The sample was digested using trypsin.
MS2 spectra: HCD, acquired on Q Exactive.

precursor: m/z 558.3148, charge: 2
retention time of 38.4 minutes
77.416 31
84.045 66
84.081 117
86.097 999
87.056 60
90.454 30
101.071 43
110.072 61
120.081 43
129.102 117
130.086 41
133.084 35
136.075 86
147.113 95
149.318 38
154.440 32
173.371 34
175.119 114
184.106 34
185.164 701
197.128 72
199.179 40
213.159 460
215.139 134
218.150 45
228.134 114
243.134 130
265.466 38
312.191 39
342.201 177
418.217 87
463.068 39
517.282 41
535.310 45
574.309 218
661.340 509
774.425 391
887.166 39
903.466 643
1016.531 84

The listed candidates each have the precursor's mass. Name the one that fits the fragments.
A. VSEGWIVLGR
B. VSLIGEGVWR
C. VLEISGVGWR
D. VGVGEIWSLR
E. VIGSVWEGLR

Select C (VLEISGVGWR).

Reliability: 99%
Interpreted peaks:
y1 +R	175.119
y3 +GW	418.217
y4 +V	517.282
y5 +G	574.309
y6 +S	661.340
y7 +I	774.425
y8 +E	903.466
b2 +VL	213.159
b3 +E	342.201
a2	185.164
internal LE-CO	215.139
internal LE	243.134
imm E-H2O	84.045
imm L/I	86.097